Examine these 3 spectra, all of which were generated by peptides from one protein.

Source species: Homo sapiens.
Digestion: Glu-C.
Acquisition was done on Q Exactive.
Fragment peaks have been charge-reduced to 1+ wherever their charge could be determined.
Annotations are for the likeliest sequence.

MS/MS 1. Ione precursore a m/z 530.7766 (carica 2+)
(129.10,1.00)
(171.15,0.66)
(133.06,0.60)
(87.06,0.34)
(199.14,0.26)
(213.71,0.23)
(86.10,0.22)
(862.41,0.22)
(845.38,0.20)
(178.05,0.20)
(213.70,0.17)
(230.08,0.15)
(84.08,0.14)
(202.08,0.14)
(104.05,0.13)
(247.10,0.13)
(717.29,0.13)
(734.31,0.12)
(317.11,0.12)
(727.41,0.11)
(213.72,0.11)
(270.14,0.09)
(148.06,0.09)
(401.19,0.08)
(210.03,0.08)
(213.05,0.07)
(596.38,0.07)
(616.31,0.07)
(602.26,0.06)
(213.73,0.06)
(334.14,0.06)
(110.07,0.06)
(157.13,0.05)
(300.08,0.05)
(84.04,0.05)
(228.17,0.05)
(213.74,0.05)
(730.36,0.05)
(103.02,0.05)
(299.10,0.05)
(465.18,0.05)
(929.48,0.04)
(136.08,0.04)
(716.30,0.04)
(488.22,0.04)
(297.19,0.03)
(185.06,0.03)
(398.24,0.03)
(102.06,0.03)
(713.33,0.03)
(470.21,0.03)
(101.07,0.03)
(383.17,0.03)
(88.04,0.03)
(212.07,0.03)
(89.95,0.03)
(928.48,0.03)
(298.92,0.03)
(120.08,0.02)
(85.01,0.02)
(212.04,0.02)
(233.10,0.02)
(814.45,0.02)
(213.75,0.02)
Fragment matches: 171.15 (a2); 133.06 (y1); 87.06 (imm N); 199.14 (b2); 862.41 (y8); 845.38 (y8-NH3); 230.08 (y2-NH3); 84.08 (imm K-NH3); 202.08 (int SN); 104.05 (imm M); 247.10 (y2); 717.29 (y7-NH3); 734.31 (y7); 317.11 (y3-NH3); 727.41 (b7); 270.14 (int PAT); 401.19 (int PATM); 596.38 (b6); 602.26 (int PATMSN); 334.14 (y3); 228.17 (int VK); 465.18 (y4); 716.30 (y7-H2O); 488.22 (int PATMS); 297.19 (int KPA); 398.24 (int KPAT); 928.48 (b9); 233.10 (int TM); 814.45 (b8)
Candidate sequences:
- VVKPATMSNN, 0.99

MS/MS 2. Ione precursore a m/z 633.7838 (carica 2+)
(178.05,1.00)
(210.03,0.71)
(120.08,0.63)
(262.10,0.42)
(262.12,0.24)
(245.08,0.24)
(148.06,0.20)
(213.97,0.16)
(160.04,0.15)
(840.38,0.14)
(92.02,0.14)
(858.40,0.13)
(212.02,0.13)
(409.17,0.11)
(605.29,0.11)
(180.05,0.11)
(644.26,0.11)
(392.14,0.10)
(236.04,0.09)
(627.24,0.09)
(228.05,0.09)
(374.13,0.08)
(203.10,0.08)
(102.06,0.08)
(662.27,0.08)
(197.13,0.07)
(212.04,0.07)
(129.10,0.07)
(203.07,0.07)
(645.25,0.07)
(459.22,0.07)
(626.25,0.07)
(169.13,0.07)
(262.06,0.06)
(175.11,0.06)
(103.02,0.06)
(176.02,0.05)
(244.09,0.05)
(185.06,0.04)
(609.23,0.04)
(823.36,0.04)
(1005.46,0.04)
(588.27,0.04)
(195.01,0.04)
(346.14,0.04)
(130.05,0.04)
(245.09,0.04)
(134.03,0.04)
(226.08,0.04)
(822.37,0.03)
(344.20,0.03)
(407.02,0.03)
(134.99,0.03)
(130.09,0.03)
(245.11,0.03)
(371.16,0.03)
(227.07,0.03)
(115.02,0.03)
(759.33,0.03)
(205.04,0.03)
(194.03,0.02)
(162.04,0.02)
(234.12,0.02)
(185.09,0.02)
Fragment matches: 120.08 (imm F); 262.10 (y2); 245.08 (y2-NH3); 148.06 (y1); 840.38 (b10-H2O); 858.40 (b10); 409.17 (y3); 605.29 (y5); 644.26 (b8-H2O); 392.14 (y3-NH3); 203.10 (b2); 102.06 (imm E); 662.27 (b8); 645.25 (b8-NH3); 175.11 (a2); 244.09 (y2-H2O); 1005.46 (b11); 588.27 (y5-NH3); 130.05 (y1-H2O); 344.20 (int PVF); 759.33 (b9); 185.09 (b2-H2O)
Candidate sequences:
- TTGGNSGSPVFNE, 0.99

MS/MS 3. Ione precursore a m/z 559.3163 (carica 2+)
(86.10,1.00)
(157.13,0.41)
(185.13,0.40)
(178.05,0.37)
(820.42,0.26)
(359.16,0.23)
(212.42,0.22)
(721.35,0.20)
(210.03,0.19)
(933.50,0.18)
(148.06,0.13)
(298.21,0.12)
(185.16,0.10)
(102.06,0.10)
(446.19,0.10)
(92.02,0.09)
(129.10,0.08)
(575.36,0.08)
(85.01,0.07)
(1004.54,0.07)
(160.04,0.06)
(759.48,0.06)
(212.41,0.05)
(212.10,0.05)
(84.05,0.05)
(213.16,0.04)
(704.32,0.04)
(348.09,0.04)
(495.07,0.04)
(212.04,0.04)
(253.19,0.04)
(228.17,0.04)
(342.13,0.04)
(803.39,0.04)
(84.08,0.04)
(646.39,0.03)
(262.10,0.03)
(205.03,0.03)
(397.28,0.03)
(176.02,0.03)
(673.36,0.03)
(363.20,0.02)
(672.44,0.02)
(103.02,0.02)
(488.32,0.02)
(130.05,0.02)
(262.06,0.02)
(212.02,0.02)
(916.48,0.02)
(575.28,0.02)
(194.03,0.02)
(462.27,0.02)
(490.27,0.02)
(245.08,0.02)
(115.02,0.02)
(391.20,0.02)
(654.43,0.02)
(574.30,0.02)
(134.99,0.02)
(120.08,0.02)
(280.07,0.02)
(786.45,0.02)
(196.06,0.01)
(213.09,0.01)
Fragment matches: 86.10 (imm L/I); 157.13 (a2); 185.13 (b2); 820.42 (y7); 359.16 (y3); 721.35 (y6); 933.50 (y8); 148.06 (y1); 298.21 (b3); 185.16 (int IV-CO); 102.06 (imm E); 446.19 (y4); 1004.54 (y9); 759.48 (b7); 212.10 (int PN); 84.05 (imm E-H2O); 213.16 (int IV); 704.32 (y6-NH3); 228.17 (int VK); 342.13 (y3-NH3); 803.39 (y7-NH3); 84.08 (imm K-NH3); 262.10 (y2); 397.28 (b4); 363.20 (int KFS); 672.44 (b6); 488.32 (int IVKF); 130.05 (y1-H2O); 916.48 (y8-NH3); 462.27 (int VKFS); 245.08 (y2-NH3); 654.43 (b6-H2O); 120.08 (imm F)
Candidate sequences:
- LAIVKFSPNE, 0.99

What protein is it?
Glutamyl endopeptidase (sspA, P0C1U8, Staphylococcus aureus).

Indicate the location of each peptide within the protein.
LAIVKFSPNE (162-171), VVKPATMSNN (179-188), TTGGNSGSPVFNE (232-244).

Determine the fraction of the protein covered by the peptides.
Coverage = 33/336 residues = 10%.